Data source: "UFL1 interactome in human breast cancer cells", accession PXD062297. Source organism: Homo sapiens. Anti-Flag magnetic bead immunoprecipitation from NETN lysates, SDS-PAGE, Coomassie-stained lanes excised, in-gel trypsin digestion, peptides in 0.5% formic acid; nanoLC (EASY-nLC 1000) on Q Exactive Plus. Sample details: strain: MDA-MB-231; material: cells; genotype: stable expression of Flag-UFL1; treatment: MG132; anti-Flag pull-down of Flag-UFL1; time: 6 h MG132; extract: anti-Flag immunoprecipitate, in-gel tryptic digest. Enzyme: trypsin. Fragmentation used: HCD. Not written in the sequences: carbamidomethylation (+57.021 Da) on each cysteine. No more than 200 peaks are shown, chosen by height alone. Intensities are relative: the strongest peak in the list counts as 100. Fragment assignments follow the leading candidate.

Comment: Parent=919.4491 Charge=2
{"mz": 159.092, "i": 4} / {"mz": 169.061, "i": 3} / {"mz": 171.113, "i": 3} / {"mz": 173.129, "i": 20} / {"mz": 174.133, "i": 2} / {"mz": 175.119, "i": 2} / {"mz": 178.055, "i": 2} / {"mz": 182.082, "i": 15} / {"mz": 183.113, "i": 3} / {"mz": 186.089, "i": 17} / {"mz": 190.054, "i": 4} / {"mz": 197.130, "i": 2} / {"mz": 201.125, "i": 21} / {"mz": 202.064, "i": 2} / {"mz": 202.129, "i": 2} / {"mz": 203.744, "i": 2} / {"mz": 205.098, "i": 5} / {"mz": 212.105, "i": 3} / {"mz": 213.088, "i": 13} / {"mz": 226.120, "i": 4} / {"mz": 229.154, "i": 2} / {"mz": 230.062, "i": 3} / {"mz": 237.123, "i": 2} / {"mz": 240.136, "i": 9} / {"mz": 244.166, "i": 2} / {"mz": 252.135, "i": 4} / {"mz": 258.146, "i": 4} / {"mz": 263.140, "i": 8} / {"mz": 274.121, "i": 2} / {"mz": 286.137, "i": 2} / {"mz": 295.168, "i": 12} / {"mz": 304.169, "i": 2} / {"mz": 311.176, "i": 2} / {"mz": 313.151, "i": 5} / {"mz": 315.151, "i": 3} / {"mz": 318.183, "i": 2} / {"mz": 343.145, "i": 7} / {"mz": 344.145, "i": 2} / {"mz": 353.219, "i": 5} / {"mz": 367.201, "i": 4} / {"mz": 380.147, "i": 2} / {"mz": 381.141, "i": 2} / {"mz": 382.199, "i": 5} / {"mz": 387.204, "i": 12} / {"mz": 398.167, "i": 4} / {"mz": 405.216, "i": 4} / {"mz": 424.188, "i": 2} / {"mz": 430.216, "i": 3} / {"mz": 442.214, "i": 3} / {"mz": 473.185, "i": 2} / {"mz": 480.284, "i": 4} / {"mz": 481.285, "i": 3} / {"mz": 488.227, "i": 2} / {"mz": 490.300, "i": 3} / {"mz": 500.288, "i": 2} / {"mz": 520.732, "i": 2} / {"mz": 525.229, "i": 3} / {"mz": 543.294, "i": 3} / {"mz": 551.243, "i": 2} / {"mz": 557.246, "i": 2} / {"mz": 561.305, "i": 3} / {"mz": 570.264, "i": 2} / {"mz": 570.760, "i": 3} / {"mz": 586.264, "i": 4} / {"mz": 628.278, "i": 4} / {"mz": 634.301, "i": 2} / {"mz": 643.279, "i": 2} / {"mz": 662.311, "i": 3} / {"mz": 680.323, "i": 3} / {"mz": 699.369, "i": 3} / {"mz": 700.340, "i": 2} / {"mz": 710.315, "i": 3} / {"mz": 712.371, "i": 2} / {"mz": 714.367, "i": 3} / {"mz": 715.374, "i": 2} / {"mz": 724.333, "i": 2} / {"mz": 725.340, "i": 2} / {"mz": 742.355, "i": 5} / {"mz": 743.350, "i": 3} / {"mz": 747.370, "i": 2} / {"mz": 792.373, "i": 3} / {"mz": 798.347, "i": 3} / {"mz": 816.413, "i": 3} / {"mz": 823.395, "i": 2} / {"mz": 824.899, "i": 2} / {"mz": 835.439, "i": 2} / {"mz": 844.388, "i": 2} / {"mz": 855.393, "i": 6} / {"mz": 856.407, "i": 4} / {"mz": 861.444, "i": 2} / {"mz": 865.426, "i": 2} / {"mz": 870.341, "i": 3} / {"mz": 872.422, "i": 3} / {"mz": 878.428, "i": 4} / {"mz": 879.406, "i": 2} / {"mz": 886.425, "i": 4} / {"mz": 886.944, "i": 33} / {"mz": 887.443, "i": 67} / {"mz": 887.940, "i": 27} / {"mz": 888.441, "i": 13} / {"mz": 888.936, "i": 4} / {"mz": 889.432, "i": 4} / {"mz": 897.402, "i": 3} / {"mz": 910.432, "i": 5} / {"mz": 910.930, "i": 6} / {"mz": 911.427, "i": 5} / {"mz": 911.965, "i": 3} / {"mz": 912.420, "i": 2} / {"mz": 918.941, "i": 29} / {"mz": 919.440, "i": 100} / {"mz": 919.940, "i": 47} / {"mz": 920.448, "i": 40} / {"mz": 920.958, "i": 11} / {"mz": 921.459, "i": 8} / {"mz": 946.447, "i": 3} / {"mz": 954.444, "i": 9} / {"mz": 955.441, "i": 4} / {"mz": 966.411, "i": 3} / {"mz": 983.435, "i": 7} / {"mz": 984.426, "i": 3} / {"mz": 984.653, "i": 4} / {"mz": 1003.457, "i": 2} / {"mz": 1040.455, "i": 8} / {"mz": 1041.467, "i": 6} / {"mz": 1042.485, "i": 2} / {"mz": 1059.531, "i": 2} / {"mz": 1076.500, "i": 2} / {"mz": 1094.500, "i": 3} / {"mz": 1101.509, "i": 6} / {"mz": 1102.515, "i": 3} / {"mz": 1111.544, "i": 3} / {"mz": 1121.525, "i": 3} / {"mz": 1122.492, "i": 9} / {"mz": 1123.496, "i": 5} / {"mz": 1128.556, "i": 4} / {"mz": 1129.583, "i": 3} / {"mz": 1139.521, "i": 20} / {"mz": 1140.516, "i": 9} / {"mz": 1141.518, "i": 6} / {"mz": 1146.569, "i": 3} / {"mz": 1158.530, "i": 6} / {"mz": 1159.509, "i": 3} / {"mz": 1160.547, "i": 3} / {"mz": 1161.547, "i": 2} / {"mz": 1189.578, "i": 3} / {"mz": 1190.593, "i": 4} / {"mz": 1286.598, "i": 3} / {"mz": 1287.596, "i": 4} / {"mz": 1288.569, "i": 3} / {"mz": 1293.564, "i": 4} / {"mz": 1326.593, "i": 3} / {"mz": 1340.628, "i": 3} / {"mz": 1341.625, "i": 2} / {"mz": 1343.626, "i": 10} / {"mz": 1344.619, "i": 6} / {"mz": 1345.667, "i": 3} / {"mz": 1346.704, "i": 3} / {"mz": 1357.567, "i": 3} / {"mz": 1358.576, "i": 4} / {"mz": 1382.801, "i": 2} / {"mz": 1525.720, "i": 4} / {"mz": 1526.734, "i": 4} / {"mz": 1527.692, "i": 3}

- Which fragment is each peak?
  y1 (182.08) | y2 (295.17) | y3 (382.20) | y6 (699.37) | b2 (186.09) | b4 (398.17) | b7 (710.32) | b8 (870.34) | b9 (983.44) | b10 (1040.46) | b11 (1139.52) | b12 (1286.60) | b13 (1343.63) | b2-NH3 (169.06) | b4-NH3 (381.14) | b9-NH3 (966.41) | b11-H2O (1121.53) | b11-NH3 (1122.49) | b13-NH3 (1326.59) | b15-H2O (1525.72) | a9 (955.44) | precursor-H2O²⁺ (910.43) | internal-GLS-H2O (240.14) | internal-GLS (258.15) | internal-GVF (304.17) | internal-PNT (313.15) | internal-FGL (318.18) | internal-FGLS (405.22) | internal-NPDP (424.19) | internal-CLGV (430.22) | internal-PNTC (473.19) | precursor-H2O²⁺ M+1 (910.93) | precursor-H2O²⁺ M+2 (911.43) | b10 M+1 (1041.47) | b11-NH3 M+1 (1123.50) | b11 M+1 (1140.52) | b11 M+2 (1141.52) | b12 M+1 (1287.60) | b13 M+1 (1344.62) | b15-H2O M+1 (1526.73)

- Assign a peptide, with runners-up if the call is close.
  ANPDPNTCLGVFGLSLY 0.99